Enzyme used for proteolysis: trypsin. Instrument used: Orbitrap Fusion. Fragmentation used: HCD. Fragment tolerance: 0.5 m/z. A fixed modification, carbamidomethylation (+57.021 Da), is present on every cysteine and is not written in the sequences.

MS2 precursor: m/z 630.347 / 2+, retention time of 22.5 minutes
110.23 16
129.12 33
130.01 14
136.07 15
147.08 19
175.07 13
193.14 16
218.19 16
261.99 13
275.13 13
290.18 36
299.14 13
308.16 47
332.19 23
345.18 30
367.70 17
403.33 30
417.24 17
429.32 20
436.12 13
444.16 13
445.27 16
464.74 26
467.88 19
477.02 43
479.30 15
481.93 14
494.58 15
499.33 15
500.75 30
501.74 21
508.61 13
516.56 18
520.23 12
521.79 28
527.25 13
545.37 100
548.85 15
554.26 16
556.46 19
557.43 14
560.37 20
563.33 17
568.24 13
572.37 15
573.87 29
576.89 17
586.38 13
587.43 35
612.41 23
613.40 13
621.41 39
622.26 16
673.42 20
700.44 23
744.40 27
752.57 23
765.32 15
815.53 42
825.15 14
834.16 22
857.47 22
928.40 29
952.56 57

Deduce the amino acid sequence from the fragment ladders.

For precursor m/z 630.347 and charge 2+: neutral mass 1258.679 Da.

The y ladder begins at 19.018 (water plus a proton) and is read from the C-terminus:
y1 147.08: +128.06 = K/Q
y2 218.19: +71.11 = A
y3 332.19: +114.00 = N
y4 403.33: +71.14 = A
y6 587.43: +184.10 = tentatively A + L/I, or P + S, order unknown
y7 700.44: +113.01 = L/I
y8 815.53: +115.09 = D
y9 952.56: +137.03 = H
Delta (MH+ - last y): 307.13 = tentatively C(+57.02) + F, or C(+57.02) + M(+15.99), order unknown

b ladder from the N-terminus, baseline proton = 1.007:
b? 308.16: +307.15 = tentatively C(+57.02) + F, or C(+57.02) + M(+15.99), order unknown
b? 445.27: +137.11 = H
b? 560.37: +115.10 = D
b? 673.42: +113.05 = L/I
b? 744.40: +70.98 = A
b? 857.47: +113.07 = L/I

These singly charged ions give only part of the sequence: (307.15 Da)HDLALANA(K/Q). L stands for leucine or isoleucine, which have the same mass.

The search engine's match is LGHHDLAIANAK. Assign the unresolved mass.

307.15: LGH, 307.164 by calculation
Total: 1258.678 Da calculated, 1258.679 Da from the precursor.

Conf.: very strong
Assignments: 110.23 is imm. H; 129.12 is y1-H2O; 147.08 is y1; 218.19 is y2; 290.18 is b3-H2O; 308.16 is b3; 332.19 is y3; 403.33 is y4; 417.24 is a4; 445.27 is b4; 477.02 is y9 2+; 499.33 is y5-NH3; 545.37 is y10 2+; 560.37 is b5; 573.87 is y11 2+; 587.43 is y6; 621.41 is prec-H2O 2+; 673.42 is b6; 700.44 is y7; 744.40 is b7; 815.53 is y8; 857.47 is b8; 952.56 is y9